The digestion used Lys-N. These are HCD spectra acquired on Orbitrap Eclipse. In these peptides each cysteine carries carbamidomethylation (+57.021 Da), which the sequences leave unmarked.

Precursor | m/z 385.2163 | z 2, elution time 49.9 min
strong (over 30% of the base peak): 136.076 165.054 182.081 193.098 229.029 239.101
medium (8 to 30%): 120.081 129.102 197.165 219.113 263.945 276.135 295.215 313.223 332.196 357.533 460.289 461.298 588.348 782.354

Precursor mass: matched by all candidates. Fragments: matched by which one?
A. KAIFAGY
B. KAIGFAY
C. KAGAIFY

A, which is KAIFAGY. Count of matched b and y ions: 5 for A, 3 for B and 2 for C.

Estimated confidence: 99%
Peak assignments:
182.081 → y1 +Y
239.101 → y2 +G
313.223 → b3 +KAI
460.289 → b4 +F
588.348 → b6 +AG
295.215 → b3-H2O
219.113 → int(FA)
276.135 → int(FAG)
332.196 → int(AIF)
120.081 → Imm-F
136.076 → Imm-Y